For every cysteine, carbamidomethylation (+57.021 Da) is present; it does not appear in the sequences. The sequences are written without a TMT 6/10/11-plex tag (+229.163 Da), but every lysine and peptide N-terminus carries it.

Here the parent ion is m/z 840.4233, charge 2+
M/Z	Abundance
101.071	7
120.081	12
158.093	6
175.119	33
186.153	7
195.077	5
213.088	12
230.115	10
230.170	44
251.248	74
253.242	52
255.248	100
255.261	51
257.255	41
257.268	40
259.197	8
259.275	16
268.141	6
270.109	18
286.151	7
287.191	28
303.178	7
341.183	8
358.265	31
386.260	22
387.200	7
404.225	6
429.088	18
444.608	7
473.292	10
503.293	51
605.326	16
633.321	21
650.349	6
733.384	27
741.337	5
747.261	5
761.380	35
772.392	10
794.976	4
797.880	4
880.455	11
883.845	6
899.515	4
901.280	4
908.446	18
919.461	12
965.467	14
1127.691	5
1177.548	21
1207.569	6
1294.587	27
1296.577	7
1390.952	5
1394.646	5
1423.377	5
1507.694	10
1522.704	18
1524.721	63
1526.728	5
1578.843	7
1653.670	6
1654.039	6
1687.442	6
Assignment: GVSCQFGPDVTQR, 0.99
Modified residues: only the fixed ones | Formula: C68[13C]4H115N20[15N]O23S | Explained intensity: 44% | Cleavages seen: 11 of 12
Peak annotations: imm(Q) = 101.071 | imm(F) = 120.081 | y1-NH3 = 158.093 | y1 = 175.119 | cleaved tag = 230.170 | a1 = 259.197 | int(GPD) = 270.109 | y2-NH3 = 286.151 | b1 = 287.191 | y2 = 303.178 | a2 = 358.265 | b2 = 386.260 | y3-NH3 = 387.200 | y3 = 404.225 | b3 = 473.292 | y4 = 503.293 | a4 = 605.326 | b4 = 633.321 | a5 = 733.384 | b5 = 761.380 | y7 = 772.392 | a6 = 880.455 | b6 = 908.446 | y8 = 919.461 | b7 = 965.467 | b9 = 1177.548 | y11 = 1294.587

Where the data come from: The sample analysed here came from Cyprinodon variegatus. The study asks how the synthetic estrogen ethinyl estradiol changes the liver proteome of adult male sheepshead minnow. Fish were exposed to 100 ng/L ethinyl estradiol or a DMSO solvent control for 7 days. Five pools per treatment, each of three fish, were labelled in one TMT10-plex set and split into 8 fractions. Conditions of this sample: run type: fraction series; material: liver; sex: male; TMT mix: 5 ethinyl estradiol 100 ng/L pools and 5 solvent control (DMSO) pools; time: 7 days exposure. The digestion used trypsin. The peptides were measured on LTQ Orbitrap Elite.